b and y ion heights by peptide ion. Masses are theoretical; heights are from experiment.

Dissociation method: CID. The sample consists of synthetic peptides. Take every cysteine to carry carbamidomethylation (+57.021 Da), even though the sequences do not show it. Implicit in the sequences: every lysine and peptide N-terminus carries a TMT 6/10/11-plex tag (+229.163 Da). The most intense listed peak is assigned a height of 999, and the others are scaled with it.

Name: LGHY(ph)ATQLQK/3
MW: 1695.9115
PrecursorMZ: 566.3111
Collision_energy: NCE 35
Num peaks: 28
252.671 20 y2^2+
269.171 20 b3^2+
309.213 20 y3^2+
343.254 30 b1
373.242 30 y4^2+
376.276 529 y1
390.686 200 b4^2+
400.276 20 b2
423.766 50 y5^2+
426.204 310 b5^2+
459.285 10 y6^2+
476.728 200 b6^2+
504.334 709 y2
537.335 130 b3
540.758 999 b7^2+
597.299 280 b8^2+
617.418 500 y3
649.329 10 y8^2+
661.329 330 b9^2+
677.840 20 y9^2+
745.477 110 y4
780.364 30 b4
846.525 80 y5
851.401 70 b5
917.562 10 y6
952.449 60 b6
1080.508 20 b7
1193.592 10 b8

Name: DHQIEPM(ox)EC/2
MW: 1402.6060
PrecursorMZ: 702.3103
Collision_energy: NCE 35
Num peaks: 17
308.091 10 y2
345.197 20 b1
455.126 30 y3
475.251 20 b6^2+
482.256 40 b2
548.768 80 b7^2+
552.179 699 y4
610.315 100 b3
613.290 340 b8^2+
681.222 120 y5
723.399 220 b4
794.306 30 y6
852.441 999 b5
922.365 20 y7
1059.423 10 y8
1096.529 50 b7
1225.572 20 b8

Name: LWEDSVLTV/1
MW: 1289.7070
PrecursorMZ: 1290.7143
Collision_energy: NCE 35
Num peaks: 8
529.334 50 b2
658.376 120 b3
773.403 619 b4
860.435 330 b5
948.467 20 y8
959.504 799 b6
1072.588 999 b7
1173.635 519 b8

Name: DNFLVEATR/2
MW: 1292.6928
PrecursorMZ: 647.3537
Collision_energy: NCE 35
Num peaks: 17
276.167 10 y2
288.161 10 y5^2+
344.703 30 y6^2+
345.197 252 b1
347.204 454 y3
459.240 161 b2
476.246 101 y4
575.315 131 y5
606.308 293 b3
688.399 161 y6
719.393 726 b4
818.461 626 b5
835.467 151 y7
947.504 999 b6
949.510 525 y8
1018.541 303 b7
1119.588 202 b8

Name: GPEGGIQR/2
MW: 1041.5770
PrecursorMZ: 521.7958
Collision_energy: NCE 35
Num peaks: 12
175.119 333 y1
287.192 333 b1
303.178 83 y2
384.244 83 b2
473.283 83 y4
530.305 999 y5
570.308 125 b4
627.330 583 b5
659.347 42 y6
740.414 958 b6
756.400 458 y7
868.473 791 b7

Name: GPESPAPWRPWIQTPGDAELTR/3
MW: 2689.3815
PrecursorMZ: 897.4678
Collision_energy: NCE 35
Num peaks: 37
287.192 30 b1
389.251 110 y3
513.287 240 b3
518.293 10 y4
589.330 579 y5
600.319 120 b4
600.815 20 y11^2+
604.325 200 b9^2+
652.851 20 b10^2+
697.372 20 b5
704.357 30 y6
742.381 30 y13^2+
745.891 50 b11^2+
761.379 30 y7
768.409 180 b6
802.433 70 b12^2+
820.431 20 y14^2+
858.432 210 y8
865.462 80 b7
866.462 240 b13^2+
916.986 170 b14^2+
959.479 50 y9
961.997 120 y16^2+
994.023 20 b16^2+
997.516 30 y17^2+
1046.042 200 y18^2+
1051.541 999 b8
1087.538 80 y10
1089.558 370 y19^2+
1151.576 250 b19^2+
1200.622 40 y11
1202.606 190 y21^2+
1207.642 40 b9
1258.642 60 b21^2+
1386.701 10 y12
1483.754 150 y13
1832.964 10 b14